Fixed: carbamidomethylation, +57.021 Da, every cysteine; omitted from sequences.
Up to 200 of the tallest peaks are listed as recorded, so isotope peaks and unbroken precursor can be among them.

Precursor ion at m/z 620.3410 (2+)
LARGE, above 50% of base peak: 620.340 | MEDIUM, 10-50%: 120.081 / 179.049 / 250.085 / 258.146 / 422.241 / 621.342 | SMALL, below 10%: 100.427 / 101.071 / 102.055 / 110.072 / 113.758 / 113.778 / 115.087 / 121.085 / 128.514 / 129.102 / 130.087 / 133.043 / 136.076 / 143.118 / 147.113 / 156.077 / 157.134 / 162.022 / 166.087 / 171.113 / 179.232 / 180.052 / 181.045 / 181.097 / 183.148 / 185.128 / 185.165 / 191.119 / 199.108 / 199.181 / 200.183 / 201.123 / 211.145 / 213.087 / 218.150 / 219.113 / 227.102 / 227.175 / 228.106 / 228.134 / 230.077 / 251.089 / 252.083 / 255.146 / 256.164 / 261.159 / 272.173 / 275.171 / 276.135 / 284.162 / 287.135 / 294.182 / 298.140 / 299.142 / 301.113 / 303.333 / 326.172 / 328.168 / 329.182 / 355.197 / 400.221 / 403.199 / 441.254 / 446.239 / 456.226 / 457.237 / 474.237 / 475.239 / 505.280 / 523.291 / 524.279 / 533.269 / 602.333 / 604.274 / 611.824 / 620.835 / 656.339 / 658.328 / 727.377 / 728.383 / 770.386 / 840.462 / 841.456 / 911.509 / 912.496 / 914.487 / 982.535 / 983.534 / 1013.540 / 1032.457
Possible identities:
1. SGLAALASQFFK [very high]
Mods: none
Elemental formula: C58H90N14O16
Error: +1.2 ppm
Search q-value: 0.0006
Neutral mass: 1238.667 Da
Specificity: one end was not made by the enzyme
Fragment annotation: 101.071 imm(Q), 120.081 imm(F), 121.085 imm(F) isotope, 129.102 y1-H2O+, 130.087 y1-NH3+, 147.113 y1+, 256.164 int LAA, 258.146 b3+, 287.135 int ASQ, 294.182 y2+, 329.182 b4+, 400.221 b5+, 441.254 y3+, 611.824 parent-NH3++, 620.340 parent++, 620.835 parent++ isotope, 656.339 y5+, 727.377 y6+, 728.383 y6+ isotope, 840.462 y7+, 982.535 y9+, 983.534 y9+ isotope

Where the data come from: The protease here was trypsin. MS/MS fragmentation: HCD.